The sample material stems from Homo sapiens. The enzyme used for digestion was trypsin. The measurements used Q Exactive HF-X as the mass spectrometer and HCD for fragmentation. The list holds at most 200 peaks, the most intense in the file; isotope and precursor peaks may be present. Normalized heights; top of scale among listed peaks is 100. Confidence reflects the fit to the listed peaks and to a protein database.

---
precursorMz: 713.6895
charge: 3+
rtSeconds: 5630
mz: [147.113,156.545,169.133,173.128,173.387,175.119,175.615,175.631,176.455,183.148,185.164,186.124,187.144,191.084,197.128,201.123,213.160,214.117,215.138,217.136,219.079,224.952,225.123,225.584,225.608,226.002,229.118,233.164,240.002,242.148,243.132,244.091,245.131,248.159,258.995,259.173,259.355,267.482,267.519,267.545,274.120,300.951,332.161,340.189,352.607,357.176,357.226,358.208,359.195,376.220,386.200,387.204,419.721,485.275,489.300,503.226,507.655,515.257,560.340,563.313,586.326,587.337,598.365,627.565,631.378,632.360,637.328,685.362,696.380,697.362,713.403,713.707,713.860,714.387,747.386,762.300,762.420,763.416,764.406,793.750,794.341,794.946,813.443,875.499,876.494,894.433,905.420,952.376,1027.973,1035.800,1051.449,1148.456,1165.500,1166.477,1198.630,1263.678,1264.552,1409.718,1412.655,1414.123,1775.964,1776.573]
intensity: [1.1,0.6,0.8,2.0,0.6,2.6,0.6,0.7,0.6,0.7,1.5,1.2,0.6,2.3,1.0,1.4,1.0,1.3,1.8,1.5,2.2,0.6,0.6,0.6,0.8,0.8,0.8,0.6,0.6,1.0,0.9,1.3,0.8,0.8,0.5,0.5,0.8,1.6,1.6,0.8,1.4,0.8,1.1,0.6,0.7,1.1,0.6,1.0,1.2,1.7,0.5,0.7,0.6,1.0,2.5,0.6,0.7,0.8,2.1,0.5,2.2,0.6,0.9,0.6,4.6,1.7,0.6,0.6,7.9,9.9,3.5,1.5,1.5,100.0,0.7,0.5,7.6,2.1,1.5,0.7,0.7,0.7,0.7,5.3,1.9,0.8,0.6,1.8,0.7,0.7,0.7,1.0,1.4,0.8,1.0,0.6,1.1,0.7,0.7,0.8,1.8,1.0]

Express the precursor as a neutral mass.
The m/z less the proton mass (1.00728), all multiplied by 3, is 2138.047 Da.

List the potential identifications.
1) SMLGNGNYDVNVIMAALQTK: 0.99

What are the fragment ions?
mz,ion
147.113,y1
191.084,a2
219.079,b2
248.159,y2
274.120,internal-MAA
332.161,b3
358.208,y3-H2O
359.195,y3-NH3
376.220,y3
387.204,internal-IMAA
489.300,y4
503.226,b5
560.340,y5
631.378,y6
762.420,y7
763.416,y7 isotope
875.499,y8
876.494,y8 isotope
952.376,b9
1051.449,b10
1148.456,b11-NH3
1165.500,b11
1264.552,b12